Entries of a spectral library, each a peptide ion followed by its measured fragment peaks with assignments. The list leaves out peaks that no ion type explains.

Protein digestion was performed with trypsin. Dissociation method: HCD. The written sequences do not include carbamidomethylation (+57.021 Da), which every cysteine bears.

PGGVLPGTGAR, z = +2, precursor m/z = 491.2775
70.06 (100) <imm P>
72.08 (22) <imm V>
74.06 (8) <imm T>
86.10 (49) <imm L/I>
112.09 (3) <imm R-NH3>
127.09 (10) <a2>
155.08 (23) <b2>
158.09 (5) <y1-NH3>
175.12 (19) <y1>
184.11 (3) <a3>
212.10 (35) <b3>
214.12 (3) <internal GGV>
279.65 (3) <y6++>
283.17 (45) <a4>
311.17 (33) <b4>
396.26 (13) <a5>
424.25 (4) <b5>
461.25 (3) <y5>
558.30 (38) <y6>
671.38 (10) <y7>
Probability: 99%

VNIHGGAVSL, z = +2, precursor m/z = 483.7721
72.08 (62) <imm V>
86.10 (100) <imm L/I>
87.06 (10) <imm N>
110.07 (19) <imm H>
132.10 (32) <y1>
169.10 (3) <internal VS-H2O>
186.12 (4) <a2>
187.11 (3) <internal VS>
201.12 (7) <y2-H2O>
214.12 (6) <b2>
219.13 (29) <y2>
323.15 (4) <internal HGGA>
422.21 (3) <internal NIHG>
464.26 (5) <b4>
621.35 (4) <a7>
649.34 (15) <b7>
748.41 (8) <b8>
817.42 (3) <b9-H2O>
Probability: 99%

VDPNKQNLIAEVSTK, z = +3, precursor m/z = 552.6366
129.10 (38) <y1-H2O>
130.09 (10) <y1-NH3>
147.11 (20) <y1>
185.13 (5) <internal IA>
187.11 (53) <a2>
201.09 (12) <internal AE>
212.10 (18) <internal PN>
215.10 (49) <b2>
230.15 (6) <y2-H2O>
243.15 (6) <internal NK>
248.16 (22) <y2>
300.15 (6) <internal AEV>
335.19 (37) <y3>
340.20 (12) <internal PNK>
434.26 (26) <y4>
468.26 (11) <internal PNKQ>
481.27 (11) <y13+++>
563.30 (18) <y5>
582.30 (15) <internal PNKQN>
615.85 (10) <y11++>
634.34 (100) <y6>
672.88 (9) <y12++>
695.38 (21) <internal PNKQNL>
712.89 (14) <y13-NH3++>
721.40 (42) <y13++>
747.42 (51) <y7>
778.92 (5) <y14++>
796.39 (12) <b7>
909.47 (9) <b8>
974.55 (14) <y9>
1102.61 (13) <y10>
1230.71 (5) <y11>
Probability: 99%

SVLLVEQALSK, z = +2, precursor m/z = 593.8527
84.04 (7) <imm E-H2O>
84.08 (19) <imm K-NH3>
86.10 (100) <imm L/I>
101.07 (6) <imm Q>
102.05 (3) <imm E>
129.10 (30) <y1-H2O>
130.09 (7) <y1-NH3>
147.11 (9) <y1>
159.11 (70) <a2>
173.13 (4) <internal LS-CO>
187.11 (52) <b2>
199.18 (23) <internal LL-CO>
201.12 (4) <internal LS>
227.17 (12) <internal LL>
234.14 (9) <y2>
282.18 (4) <b3-H2O>
300.19 (25) <b3>
347.23 (4) <y3>
418.26 (4) <y4>
546.32 (3) <y5>
675.36 (8) <y6>
774.43 (13) <y7>
887.51 (4) <y8>
Probability: 99%